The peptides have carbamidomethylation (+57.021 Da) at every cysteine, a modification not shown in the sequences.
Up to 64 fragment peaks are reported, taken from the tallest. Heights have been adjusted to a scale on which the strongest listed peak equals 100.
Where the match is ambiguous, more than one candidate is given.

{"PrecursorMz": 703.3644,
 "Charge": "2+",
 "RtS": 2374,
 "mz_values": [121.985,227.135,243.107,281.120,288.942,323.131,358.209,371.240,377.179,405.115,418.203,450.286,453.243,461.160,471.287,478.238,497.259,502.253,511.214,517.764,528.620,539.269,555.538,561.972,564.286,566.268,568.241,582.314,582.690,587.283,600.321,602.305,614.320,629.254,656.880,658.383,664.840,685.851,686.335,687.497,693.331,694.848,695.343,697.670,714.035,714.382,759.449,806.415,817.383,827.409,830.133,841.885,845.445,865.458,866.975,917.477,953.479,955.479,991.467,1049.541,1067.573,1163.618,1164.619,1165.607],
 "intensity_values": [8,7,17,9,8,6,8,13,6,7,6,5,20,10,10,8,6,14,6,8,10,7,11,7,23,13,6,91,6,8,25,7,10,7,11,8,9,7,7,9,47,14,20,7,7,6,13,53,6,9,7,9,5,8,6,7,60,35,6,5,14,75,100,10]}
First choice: NQPLFLEQNFR, 99%
Modified residues: none
Chemical formula: C64H96N18O18
Calculated mass: 1404.7150 Da
Mass error: -0.5 ppm
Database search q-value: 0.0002
Protein match: Minor tail protein (30, Q9B091)
Location: 127-137
Species: Mycobacterium phage
Neutral mass: 1404.714 Da
Fragment matches:
1164.62 → y9 13C
582.31 → y9++
1163.62 → y9
953.48 → y7
806.42 → y6
693.33 → y5
600.32 → b5
564.29 → y4
453.24 → b4
695.34 → parent-NH3++ 13C
243.11 → b2
694.85 → parent-NH3++
358.21 → internal PLF
323.13 → b3-NH3
1049.54 → y8-NH3

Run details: Sample species: Mycobacterium phage Bxb1. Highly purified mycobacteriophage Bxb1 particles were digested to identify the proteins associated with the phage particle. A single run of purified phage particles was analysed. Sample conditions: material: purified phage particles; extract: SDS lysate, S-trap tryptic digest. Proteins were digested with trypsin. Analysis was carried out on timsTOF Pro 2.